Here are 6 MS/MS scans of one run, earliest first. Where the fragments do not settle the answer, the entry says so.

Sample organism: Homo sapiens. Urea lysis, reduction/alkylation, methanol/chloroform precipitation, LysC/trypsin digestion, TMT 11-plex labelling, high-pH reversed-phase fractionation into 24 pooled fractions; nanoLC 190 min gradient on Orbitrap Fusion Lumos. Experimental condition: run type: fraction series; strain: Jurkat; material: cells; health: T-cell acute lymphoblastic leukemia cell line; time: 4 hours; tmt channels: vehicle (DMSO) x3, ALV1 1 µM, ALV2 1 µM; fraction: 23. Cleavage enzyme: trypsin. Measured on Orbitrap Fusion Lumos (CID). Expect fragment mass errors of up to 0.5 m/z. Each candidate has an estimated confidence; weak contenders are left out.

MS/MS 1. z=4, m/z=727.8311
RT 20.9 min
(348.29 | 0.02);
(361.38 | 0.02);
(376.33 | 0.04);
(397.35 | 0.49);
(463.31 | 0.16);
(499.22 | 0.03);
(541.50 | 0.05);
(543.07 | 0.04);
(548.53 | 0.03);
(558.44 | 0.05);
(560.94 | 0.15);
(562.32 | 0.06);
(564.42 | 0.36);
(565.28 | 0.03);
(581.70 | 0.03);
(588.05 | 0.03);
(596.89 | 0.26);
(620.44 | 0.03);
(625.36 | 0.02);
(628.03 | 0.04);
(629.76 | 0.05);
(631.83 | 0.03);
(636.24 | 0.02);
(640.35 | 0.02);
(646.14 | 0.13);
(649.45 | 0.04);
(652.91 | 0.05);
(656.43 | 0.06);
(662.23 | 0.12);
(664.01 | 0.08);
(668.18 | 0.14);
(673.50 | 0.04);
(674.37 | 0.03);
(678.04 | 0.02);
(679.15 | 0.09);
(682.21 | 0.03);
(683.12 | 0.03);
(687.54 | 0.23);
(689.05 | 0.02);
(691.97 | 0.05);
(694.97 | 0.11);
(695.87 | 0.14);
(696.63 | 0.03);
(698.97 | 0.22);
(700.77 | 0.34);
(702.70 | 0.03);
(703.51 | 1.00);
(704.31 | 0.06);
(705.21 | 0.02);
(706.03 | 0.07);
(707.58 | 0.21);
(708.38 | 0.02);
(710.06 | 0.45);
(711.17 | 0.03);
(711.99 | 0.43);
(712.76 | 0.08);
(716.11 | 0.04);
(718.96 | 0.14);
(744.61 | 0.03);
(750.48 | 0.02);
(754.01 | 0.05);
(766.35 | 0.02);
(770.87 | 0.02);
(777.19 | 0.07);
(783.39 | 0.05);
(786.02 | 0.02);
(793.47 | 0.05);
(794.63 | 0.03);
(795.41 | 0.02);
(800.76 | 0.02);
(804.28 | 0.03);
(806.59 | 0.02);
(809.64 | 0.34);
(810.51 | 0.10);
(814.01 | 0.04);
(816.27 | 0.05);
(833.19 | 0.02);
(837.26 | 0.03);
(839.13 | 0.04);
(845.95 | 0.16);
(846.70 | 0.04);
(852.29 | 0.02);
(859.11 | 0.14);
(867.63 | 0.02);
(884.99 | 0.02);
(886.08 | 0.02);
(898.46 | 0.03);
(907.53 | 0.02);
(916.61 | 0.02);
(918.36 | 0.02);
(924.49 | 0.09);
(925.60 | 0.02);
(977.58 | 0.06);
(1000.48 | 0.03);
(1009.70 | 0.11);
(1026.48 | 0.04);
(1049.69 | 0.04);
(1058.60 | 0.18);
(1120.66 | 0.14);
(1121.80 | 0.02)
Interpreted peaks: none
Interpretation: no confident match

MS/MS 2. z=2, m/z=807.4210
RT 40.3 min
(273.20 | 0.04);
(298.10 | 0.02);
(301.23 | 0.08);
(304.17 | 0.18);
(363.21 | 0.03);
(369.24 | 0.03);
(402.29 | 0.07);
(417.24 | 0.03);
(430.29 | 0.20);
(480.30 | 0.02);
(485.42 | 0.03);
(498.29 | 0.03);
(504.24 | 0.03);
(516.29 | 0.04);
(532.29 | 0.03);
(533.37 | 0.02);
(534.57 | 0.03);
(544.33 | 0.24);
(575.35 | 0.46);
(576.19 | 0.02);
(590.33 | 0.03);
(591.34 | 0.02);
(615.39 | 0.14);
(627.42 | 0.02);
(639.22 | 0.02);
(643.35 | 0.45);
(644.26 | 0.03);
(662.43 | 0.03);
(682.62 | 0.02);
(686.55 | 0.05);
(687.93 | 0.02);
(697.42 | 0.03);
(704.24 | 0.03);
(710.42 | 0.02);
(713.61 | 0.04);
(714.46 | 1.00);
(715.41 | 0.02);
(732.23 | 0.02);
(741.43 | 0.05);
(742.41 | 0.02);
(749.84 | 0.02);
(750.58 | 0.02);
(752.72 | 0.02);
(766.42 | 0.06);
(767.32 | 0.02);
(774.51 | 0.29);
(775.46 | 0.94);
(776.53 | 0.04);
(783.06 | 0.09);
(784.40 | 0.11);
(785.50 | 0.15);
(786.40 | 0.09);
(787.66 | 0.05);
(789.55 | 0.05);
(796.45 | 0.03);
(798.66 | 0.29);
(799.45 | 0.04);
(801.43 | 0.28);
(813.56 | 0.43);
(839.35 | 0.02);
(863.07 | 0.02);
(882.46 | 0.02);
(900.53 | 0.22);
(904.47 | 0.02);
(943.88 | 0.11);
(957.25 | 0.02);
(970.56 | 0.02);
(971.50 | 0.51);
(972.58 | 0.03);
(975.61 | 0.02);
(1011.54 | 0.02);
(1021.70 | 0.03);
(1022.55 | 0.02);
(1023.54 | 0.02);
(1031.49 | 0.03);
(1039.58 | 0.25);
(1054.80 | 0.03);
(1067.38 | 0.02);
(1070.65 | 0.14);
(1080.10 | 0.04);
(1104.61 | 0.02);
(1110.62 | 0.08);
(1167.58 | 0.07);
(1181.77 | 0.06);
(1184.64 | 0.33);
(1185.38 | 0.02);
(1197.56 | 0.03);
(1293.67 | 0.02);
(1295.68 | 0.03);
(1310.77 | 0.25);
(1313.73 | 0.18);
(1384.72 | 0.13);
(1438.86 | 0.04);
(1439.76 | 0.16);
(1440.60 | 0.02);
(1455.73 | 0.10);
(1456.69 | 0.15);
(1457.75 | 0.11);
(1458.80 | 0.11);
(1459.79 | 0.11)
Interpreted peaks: none
Interpretation: no peptide assigned

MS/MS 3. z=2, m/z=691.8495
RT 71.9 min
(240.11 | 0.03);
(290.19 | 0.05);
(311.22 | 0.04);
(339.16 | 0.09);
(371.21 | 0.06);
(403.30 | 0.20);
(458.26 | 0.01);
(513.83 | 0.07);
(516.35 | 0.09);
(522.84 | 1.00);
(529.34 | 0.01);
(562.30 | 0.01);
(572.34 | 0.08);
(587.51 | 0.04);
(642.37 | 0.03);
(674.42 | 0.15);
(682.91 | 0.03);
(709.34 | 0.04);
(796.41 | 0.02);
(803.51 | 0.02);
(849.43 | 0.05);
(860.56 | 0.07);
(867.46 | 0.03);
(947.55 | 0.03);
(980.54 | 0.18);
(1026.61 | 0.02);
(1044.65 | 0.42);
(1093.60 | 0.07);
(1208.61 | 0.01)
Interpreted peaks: none
Interpretation: unknown

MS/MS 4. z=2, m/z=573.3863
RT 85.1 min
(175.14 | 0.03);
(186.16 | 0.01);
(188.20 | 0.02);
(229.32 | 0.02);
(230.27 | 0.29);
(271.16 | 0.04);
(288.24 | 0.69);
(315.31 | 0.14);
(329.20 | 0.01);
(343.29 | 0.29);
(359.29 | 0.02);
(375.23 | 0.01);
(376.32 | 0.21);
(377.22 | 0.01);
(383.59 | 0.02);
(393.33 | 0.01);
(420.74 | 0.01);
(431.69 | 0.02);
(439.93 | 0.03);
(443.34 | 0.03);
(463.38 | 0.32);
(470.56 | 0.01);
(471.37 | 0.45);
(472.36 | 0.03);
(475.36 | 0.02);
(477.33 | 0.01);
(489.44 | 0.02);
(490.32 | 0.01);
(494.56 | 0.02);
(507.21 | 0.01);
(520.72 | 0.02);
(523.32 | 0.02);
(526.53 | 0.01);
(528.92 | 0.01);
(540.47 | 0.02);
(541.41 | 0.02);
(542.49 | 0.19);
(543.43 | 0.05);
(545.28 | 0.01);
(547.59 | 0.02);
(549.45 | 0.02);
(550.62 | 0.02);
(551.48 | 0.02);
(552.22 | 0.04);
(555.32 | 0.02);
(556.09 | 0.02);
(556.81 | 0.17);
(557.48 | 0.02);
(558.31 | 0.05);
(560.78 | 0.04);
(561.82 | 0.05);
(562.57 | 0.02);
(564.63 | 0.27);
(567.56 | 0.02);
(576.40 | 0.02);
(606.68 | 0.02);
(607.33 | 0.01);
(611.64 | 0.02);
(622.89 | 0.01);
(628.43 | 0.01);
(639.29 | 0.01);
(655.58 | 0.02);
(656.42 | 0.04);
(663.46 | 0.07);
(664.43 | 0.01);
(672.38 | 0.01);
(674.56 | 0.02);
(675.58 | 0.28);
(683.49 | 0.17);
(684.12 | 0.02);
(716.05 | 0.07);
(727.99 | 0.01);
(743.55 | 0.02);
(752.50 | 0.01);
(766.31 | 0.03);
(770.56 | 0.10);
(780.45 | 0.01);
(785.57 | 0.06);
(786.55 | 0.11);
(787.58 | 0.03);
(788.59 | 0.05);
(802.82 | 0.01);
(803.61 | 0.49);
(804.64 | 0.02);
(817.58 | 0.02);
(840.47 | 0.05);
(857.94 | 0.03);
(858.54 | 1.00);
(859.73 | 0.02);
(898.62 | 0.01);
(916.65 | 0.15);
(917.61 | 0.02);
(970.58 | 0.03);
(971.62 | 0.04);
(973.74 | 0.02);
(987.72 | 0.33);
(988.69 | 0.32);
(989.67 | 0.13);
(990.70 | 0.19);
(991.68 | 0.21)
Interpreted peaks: none
Interpretation: no peptide assigned

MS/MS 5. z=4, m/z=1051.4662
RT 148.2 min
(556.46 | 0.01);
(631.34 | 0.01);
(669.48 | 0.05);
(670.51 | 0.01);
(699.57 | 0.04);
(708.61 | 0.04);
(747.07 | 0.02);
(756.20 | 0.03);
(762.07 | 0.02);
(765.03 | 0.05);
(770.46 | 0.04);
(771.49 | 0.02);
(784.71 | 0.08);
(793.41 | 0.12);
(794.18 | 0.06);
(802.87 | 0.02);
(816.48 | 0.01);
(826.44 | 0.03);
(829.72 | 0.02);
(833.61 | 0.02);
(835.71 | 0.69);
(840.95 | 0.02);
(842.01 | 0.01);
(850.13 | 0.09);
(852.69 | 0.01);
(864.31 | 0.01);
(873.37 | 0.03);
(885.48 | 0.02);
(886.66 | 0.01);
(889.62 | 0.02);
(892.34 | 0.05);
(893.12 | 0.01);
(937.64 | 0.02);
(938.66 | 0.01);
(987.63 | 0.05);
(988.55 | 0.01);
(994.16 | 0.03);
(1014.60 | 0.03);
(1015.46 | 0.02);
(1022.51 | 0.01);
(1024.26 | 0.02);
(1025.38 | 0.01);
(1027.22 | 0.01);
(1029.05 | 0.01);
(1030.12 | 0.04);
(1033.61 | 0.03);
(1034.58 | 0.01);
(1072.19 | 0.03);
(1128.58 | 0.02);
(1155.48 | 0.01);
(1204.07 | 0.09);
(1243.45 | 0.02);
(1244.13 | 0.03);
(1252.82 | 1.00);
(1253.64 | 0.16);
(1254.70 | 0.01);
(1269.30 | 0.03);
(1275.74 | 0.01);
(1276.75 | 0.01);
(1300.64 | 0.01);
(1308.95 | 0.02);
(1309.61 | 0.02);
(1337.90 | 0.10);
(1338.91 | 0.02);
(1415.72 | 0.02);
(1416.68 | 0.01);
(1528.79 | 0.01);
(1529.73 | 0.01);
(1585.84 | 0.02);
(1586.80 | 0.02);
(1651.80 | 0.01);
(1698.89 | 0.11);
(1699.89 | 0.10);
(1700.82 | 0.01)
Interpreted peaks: none
Interpretation: no reliable match

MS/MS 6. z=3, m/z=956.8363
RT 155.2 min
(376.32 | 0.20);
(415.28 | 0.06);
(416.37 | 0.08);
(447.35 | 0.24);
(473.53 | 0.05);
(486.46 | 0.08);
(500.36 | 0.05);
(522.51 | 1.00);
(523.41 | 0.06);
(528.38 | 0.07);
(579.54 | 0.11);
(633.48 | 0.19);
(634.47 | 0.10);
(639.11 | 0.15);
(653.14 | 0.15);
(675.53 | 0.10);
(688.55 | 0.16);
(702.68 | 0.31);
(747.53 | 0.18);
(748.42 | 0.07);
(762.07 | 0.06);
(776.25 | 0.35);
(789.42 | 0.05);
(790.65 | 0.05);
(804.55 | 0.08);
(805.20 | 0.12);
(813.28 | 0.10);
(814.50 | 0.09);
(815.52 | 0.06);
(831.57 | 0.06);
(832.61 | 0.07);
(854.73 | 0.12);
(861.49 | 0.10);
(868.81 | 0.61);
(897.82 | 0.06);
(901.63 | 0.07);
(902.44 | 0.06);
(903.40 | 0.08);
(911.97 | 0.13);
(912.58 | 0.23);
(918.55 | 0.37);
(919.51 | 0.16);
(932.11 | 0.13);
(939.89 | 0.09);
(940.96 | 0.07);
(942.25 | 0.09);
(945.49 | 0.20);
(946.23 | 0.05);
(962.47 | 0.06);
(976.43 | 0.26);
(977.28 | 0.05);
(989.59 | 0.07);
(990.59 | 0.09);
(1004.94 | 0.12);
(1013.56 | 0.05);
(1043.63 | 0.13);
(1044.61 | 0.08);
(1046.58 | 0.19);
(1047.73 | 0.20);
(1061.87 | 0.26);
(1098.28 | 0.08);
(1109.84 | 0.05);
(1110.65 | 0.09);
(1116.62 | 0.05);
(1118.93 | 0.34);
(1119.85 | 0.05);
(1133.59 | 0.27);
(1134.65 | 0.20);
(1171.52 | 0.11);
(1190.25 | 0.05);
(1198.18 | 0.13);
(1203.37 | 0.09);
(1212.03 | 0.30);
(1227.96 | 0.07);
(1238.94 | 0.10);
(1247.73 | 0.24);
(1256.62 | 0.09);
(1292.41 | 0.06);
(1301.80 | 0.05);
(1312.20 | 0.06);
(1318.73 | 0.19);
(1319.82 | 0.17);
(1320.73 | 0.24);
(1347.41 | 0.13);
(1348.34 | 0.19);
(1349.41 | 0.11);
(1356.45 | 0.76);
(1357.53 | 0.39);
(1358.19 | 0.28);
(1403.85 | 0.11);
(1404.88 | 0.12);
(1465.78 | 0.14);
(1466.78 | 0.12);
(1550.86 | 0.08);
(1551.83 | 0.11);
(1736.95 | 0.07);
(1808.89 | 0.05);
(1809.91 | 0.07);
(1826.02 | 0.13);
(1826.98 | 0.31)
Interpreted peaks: 918.55 = y8, 1133.59 = y10 +SQ, 1403.85 = y13 +GRG, 702.68 = y13++, 805.20 = y23+++, 1465.78 = b12, 762.07 = b13++ +G, 868.81 = b15++ +RG, 976.43 = b17++ +SQ, 1212.03 = b21++, 500.36 = y5-NH3, 1198.18 = y23-H2O++, 1203.37 = b21-H2O++, 911.97 = y17++ or b16++, 1046.58 = y9 or b8, 919.51 = y8 13C, 1134.65 = y10 13C, 1404.88 = y13 13C, 1466.78 = b12 13C
Interpretation: [+229.1629]-LIYGSGLLGM[+15.9949]QSGRGSQQWSAGTLR, 60%